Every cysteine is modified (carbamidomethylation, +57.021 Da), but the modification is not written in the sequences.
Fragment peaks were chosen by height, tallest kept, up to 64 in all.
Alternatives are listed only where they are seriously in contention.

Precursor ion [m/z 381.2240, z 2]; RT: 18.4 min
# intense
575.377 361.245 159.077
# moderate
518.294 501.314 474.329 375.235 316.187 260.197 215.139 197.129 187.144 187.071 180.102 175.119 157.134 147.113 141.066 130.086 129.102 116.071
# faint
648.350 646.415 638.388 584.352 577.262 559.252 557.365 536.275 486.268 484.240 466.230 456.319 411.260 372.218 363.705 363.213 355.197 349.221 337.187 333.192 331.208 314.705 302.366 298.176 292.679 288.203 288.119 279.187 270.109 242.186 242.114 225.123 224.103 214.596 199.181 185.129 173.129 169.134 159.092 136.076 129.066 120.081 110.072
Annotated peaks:
y1-H2O 129.102
y1-NH3 130.086
y1 147.113
a2 159.077
b2 187.071
TI-CO internal 187.144
TI-H2O internal 197.129
TI internal 215.139
y2-H2O 242.186
y2 260.197
b3-H2O 270.109
y5-H2O(2+) 279.187
b3 288.119
TIT-H2O internal 298.176
y6-H2O(2+) 314.705
TIT internal 316.187
y3 361.245
precursor-H2O(2+) 372.218
y4-H2O 456.319
y4 474.329
b5-H2O 484.240
y5-H2O 557.365
y5 575.377
y6 646.415
Match: DATITLK
Assignment confidence: 0.99
Close rivals: nothing close
Modifications: none; Elemental formula: C33H60N8O12; Calculated mass: 760.4331 Da; Precursor error: +0.5 ppm; Intensity explained: 65%; Bonds covered: 6 of 6; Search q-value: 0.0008; Protein: Tetratricopeptide repeat domain 8 (lpg0765, Q5ZXG6); Residues: 408-414; Organism: Legionella pneumophila

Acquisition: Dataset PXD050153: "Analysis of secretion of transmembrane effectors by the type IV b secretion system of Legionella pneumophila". organism=Legionella pneumophila. Peptides were generated by digestion with trypsin. Spectra were acquired by HCD fragmentation; the instrument was Q Exactive.